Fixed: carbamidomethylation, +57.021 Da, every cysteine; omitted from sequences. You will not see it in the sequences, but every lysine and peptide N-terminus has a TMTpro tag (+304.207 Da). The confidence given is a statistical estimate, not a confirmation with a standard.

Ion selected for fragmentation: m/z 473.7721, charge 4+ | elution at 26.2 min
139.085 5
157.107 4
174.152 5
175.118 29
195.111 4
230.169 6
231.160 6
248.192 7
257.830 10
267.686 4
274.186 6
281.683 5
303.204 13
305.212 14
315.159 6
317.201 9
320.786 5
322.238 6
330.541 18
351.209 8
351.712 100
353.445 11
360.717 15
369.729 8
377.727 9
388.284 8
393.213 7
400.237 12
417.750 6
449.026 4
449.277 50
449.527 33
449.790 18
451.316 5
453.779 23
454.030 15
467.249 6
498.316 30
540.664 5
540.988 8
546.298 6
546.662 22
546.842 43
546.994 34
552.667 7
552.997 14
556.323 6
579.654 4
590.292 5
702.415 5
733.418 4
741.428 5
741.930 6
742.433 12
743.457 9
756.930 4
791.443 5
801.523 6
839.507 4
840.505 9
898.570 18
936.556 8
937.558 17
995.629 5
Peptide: RTAS(ph)PPPPPKR
How sure: 99%
Formula: C69[13C]14H141N20[15N]4O23P
Calculated mass: 1891.0690 Da
Error: -5.1 ppm
Matched intensity: 49%
Bonds covered: 8 of 10
What each peak is:
139.085 5 none
157.107 4 y1-H2O
174.152 5 none
175.118 29 y1
195.111 4 int PP
230.169 6 none
231.160 6 b1^2+
248.192 7 none
257.830 10 none
267.686 4 none
274.186 6 none
281.683 5 b2^2+
303.204 13 none
305.212 14 cleaved tag
315.159 6 none
317.201 9 b3^2+
320.786 5 none
322.238 6 none
330.541 18 none
351.209 8 none
351.712 100 b4-H3PO4^2+
353.445 11 none
360.717 15 none
369.729 8 none
377.727 9 none
388.284 8 none
393.213 7 none
400.237 12 b5-H3PO4^2+
417.750 6 none
449.026 4 none
449.277 50 precursor-H3PO4^4+
449.527 33 precursor-H3PO4^4+ M+1
449.790 18 y5^2+
451.316 5 none
453.779 23 none
454.030 15 none
467.249 6 none
498.316 30 y6^2+
540.664 5 none
540.988 8 none
546.298 6 none
546.662 22 none
546.842 43 y7^2+
546.994 34 none
552.667 7 none
552.997 14 none
556.323 6 none
579.654 4 none
590.292 5 none
702.415 5 b4-H3PO4
733.418 4 none
741.428 5 none
741.930 6 none
742.433 12 none
743.457 9 none
756.930 4 none
791.443 5 none
801.523 6 y4
839.507 4 none
840.505 9 none
898.570 18 y5
936.556 8 none
937.558 17 none
995.629 5 y6

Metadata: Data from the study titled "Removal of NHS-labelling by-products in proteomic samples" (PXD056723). The study's record names Homo sapiens and Bos taurus. Tryptic digests labelled with TMTpro, quenched/treated with Tris, hydroxylamine or methylamine (or methanol, ammonium hydroxide for protein mix, 3 h); channels pooled and phosphopeptides enriched with magnetic Zr IMAC beads; LC-MS/MS on Orbitrap Ascend. Experimental condition: strain: Expi293; material: cell line tryptic peptides; treatment: pooled quench conditions; extract: phosphopeptide enriched (Zr IMAC); pooled channels: Tris, hydroxylamine, methylamine quench. For digestion, trypsin was used. Spectra from Orbitrap Ascend, fragmentation method HCD.